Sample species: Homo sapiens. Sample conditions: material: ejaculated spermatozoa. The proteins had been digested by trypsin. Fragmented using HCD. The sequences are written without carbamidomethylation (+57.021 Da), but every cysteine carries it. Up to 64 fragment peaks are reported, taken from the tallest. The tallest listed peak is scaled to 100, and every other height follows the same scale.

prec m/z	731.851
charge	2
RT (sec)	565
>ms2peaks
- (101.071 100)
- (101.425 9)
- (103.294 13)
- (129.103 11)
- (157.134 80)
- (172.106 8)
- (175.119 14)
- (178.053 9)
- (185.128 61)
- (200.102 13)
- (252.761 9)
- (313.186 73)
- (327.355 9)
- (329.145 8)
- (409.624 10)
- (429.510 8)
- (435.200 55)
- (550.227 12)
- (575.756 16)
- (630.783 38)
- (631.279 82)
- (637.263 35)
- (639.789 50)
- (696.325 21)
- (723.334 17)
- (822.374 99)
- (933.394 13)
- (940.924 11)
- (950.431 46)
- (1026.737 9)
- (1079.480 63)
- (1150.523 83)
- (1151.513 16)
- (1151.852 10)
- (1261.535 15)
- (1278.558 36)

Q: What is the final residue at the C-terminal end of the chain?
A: R, that is, arginine.

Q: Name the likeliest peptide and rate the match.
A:
- ALQAEQGKSDMER, probability 0.99

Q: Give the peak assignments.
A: 101.07 -> imm. Q, 157.13 -> a2, 172.11 -> int. QA-CO, 175.12 -> y1, 185.13 -> b2, 200.10 -> int. QA, 313.19 -> b3, 329.15 -> int. QAE, 435.20 -> y3, 550.23 -> y4, 575.76 -> y10++, 630.78 -> y11-H2O++, 631.28 -> y11-NH3++, 637.26 -> y5, 639.79 -> y11++, 696.33 -> y12++, 723.33 -> p-NH3++, 822.37 -> y7, 933.39 -> y8-NH3, 950.43 -> y8, 1079.48 -> y9, 1150.52 -> y10, 1261.54 -> y11-NH3, 1278.56 -> y11

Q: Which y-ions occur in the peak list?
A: y1, y3, y4, y5, y7, y8, y9, y10, y11 and y12.

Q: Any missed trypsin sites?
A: The sequence shows 1: after K8.